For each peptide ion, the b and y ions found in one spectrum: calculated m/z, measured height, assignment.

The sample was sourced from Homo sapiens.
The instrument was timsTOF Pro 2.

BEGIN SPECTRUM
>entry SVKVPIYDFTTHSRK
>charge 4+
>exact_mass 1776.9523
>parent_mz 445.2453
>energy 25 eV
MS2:
m/z = 365.204; abundance = 87; assignment = y6 2+
m/z = 390.246; abundance = 47; assignment = y3
m/z = 414.271; abundance = 90; assignment = b4
m/z = 496.251; abundance = 73; assignment = y8 2+
m/z = 511.324; abundance = 59; assignment = b5
m/z = 527.305; abundance = 100; assignment = y4
m/z = 577.783; abundance = 98; assignment = y9 2+
m/z = 624.408; abundance = 69; assignment = b6
m/z = 729.400; abundance = 43; assignment = y6
m/z = 876.469; abundance = 57; assignment = y7
END SPECTRUM

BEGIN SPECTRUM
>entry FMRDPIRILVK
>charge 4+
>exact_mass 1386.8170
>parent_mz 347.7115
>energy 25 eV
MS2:
m/z = 359.265; abundance = 67; assignment = y3
m/z = 419.797; abundance = 71; assignment = y7 2+
m/z = 477.311; abundance = 100; assignment = y8 2+
m/z = 550.244; abundance = 67; assignment = b4
m/z = 621.363; abundance = 69; assignment = b10 2+
m/z = 647.297; abundance = 58; assignment = b5
m/z = 741.535; abundance = 47; assignment = y6
END SPECTRUM

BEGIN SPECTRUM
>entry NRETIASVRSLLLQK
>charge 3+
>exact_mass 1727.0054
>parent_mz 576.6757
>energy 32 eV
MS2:
m/z = 275.171; abundance = 28; assignment = y2
m/z = 343.185; abundance = 53; assignment = b6 2+
m/z = 388.255; abundance = 37; assignment = y3
m/z = 501.242; abundance = 46; assignment = b4
m/z = 501.340; abundance = 38; assignment = y4
m/z = 514.286; abundance = 54; assignment = b9 2+
m/z = 557.802; abundance = 58; assignment = b10 2+
m/z = 557.851; abundance = 42; assignment = y10 2+
m/z = 614.326; abundance = 28; assignment = b5
m/z = 614.344; abundance = 55; assignment = b11 2+
m/z = 670.886; abundance = 86; assignment = b12 2+
m/z = 685.363; abundance = 25; assignment = b6
m/z = 701.456; abundance = 42; assignment = y6
m/z = 727.428; abundance = 83; assignment = b13 2+
m/z = 729.438; abundance = 62; assignment = y13 2+
m/z = 772.395; abundance = 22; assignment = b7
m/z = 791.457; abundance = 100; assignment = b14 2+
m/z = 871.463; abundance = 13; assignment = b8
m/z = 1027.564; abundance = 28; assignment = b9
m/z = 1114.694; abundance = 29; assignment = y10
END SPECTRUM